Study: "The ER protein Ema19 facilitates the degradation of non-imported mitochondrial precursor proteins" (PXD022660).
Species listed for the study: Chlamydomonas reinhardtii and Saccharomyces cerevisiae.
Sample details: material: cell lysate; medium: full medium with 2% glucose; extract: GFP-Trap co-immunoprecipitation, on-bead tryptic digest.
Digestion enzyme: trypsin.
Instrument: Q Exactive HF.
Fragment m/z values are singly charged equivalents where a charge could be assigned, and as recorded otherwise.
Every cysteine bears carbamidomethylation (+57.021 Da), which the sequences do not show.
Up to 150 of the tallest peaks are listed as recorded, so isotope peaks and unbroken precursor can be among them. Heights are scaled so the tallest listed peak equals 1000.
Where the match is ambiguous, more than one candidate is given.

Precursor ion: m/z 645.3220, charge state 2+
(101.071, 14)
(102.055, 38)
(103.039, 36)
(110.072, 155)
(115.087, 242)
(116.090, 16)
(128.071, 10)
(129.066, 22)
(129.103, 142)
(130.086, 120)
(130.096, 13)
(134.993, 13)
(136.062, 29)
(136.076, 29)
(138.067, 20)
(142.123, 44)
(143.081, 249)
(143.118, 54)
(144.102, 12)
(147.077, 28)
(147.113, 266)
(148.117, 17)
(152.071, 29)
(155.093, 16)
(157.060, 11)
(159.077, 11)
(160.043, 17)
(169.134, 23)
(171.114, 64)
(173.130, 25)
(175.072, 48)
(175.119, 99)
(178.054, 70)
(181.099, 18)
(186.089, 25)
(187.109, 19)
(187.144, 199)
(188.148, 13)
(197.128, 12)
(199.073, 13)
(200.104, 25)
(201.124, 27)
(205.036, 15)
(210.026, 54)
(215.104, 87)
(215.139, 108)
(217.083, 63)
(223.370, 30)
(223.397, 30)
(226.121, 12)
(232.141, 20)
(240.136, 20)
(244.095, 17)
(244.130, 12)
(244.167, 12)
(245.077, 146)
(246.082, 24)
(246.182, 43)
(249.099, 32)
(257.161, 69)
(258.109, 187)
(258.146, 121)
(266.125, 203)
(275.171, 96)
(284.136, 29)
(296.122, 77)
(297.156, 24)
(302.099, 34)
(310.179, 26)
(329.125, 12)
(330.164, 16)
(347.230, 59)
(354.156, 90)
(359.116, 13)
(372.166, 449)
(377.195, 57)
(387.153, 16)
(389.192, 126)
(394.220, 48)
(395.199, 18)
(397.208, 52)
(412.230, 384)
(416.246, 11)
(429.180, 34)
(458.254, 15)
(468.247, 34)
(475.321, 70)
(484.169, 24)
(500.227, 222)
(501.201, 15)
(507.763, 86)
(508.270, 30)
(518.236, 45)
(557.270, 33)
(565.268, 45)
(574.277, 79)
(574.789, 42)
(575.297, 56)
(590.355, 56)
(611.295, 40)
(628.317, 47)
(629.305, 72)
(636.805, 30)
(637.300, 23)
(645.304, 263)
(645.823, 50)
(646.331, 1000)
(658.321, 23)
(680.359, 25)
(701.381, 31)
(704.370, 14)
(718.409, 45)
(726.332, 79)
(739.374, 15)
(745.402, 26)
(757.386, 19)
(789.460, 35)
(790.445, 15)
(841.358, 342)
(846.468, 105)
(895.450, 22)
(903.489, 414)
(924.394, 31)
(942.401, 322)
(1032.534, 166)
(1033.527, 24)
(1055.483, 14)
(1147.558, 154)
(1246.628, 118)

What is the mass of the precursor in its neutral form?
1288.629 Da. Working: subtract the proton mass 1.00728 from the m/z, then multiply by 2.

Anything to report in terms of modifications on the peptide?
Yes. Mods: carbamylation on the N-terminus.

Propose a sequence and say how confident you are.
1. [Carbamyl]-VDEGGAQDKTVK [85%]

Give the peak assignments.
| m/z | ion |
|---|---|
| 903.489 | y9 |
| 147.113 | y1 |
| 143.081 | b1 |
| 115.087 | a1 |
| 258.109 | b2 |
| 1032.534 | y10 |
| 1147.558 | y11 |
| 129.103 | y1-H2O |
| 130.086 | y1-NH3 |
| 846.468 | y8 |
| 507.763 | y10-H2O++ |
| 574.277 | y11++ |
| 475.321 | y4 |
| 347.230 | y3 |
| 590.355 | y5 |
| 718.409 | y6 |
| 246.182 | y2 |
| 102.055 | Imm-E |
| 302.099 | int. DEG |
| 701.381 | y6-NH3 |
| 636.805 | parent-NH3++ |
| 186.089 | int. GGA |
| 148.117 | y1 iso1 |
| 116.090 | a1 iso1 |
| 387.153 | b3 |
| 101.071 | Imm-Q |

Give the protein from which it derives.
ATP-dependent molecular chaperone HSC82 (HSC82, P15108, Saccharomyces cerevisiae), residues 625 to 636; number of other genes with the same peptide: 1.